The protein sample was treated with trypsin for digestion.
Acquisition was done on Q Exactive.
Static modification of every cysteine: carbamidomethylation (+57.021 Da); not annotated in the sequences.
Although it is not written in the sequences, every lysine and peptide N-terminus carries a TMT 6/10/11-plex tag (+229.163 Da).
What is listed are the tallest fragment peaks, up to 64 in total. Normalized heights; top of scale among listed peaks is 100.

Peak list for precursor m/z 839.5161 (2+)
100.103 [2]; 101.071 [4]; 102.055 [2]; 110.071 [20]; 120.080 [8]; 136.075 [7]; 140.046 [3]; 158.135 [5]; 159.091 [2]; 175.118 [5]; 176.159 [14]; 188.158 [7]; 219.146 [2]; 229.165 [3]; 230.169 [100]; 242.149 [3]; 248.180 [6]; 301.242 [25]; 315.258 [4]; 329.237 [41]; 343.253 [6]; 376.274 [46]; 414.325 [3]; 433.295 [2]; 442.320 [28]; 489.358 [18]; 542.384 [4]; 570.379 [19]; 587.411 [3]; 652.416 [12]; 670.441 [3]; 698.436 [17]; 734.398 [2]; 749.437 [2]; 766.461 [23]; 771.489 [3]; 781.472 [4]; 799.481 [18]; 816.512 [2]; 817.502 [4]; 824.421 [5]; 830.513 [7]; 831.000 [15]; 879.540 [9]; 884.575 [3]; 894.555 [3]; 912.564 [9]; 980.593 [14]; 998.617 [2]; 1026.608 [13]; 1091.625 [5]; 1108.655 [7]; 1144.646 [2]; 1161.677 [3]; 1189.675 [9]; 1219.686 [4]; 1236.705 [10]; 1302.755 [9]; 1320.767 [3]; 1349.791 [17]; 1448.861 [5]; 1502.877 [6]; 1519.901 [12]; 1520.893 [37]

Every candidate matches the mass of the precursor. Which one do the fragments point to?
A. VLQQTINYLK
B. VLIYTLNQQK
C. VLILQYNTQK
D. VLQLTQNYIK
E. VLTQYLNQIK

A
Matched ions (b and y): 18 for A, 6 for B, 6 for C, 14 for D and 8 for E.

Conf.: secure, 99%
Peak annotations: 376.27 (y1) | 489.36 (y2) | 652.42 (y3) | 766.46 (y4) | 879.54 (y5) | 980.59 (y6) | 1108.66 (y7) | 1236.71 (y8) | 1349.79 (y9) | 329.24 (b1) | 442.32 (b2) | 570.38 (b3) | 698.44 (b4) | 799.48 (b5) | 912.56 (b6) | 1026.61 (b7) | 1189.68 (b8) | 1302.76 (b9) | 749.44 (y4-NH3) | 1091.63 (y7-NH3) | 1219.69 (y8-NH3) | 781.47 (b5-H2O) | 894.56 (b6-H2O) | 301.24 (a1) | 414.33 (a2) | 542.38 (a3) | 670.44 (a4) | 771.49 (a5) | 884.58 (a6) | 998.62 (a7) | 1161.68 (a8) | 830.51 (precursor-H2O 2+) | 831.00 (precursor-NH3 2+) | 242.15 (int LQ) | 101.07 (immonium Q) | 136.08 (immonium Y) | 230.17 (whole tag)